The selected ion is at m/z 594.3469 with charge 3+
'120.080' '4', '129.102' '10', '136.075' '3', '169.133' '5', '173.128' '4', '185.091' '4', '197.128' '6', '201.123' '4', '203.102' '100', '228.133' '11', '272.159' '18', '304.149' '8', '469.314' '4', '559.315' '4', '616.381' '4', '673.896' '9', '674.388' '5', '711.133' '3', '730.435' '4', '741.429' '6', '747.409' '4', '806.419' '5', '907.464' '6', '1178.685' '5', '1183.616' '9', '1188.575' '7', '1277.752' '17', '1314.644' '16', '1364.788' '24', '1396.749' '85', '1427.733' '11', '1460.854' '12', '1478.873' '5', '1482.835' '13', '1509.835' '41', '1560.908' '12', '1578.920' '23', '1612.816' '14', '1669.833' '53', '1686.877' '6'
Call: VQKLFSKFTVVSITPS
Confidence: secure
PTMs: none; Error: +3.0 ppm; Cleavages seen: 8 of 15; From protein: Alpha-mannosidase (MAN2A1, F1N7T2); Position in protein: 1098-1113; Species: Bos taurus; Precursor neutral mass: 1780.019 Da; Residues whose order the peaks leave open: V1-Q2, K3-L4, S6-V10, P15-S16
Fragment matches: 203.102 = y2; 304.149 = y3; 228.133 = b2; 469.314 = b4; 616.381 = b5; 1178.685 = b10; 1277.752 = b11; 1364.788 = b12; 1578.920 = b14; 185.091 = y2-H2O; 673.896 = b12-H2O(2+); 674.388 = b12-NH3(2+); 1460.854 = b13-NH3; 730.435 = b13-H2O(2+); 1560.908 = b14-H2O; 173.128 = internal-TV-CO; 201.123 = internal-TV; 120.080 = immonium F

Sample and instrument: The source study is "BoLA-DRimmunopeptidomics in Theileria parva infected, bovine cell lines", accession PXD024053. Sampled organism(s): Bos taurus. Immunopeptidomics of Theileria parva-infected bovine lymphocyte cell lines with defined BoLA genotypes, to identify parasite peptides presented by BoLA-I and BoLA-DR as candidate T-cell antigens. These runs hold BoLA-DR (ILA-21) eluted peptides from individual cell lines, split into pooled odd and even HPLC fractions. Note that the peptides were measured with no protease digestion.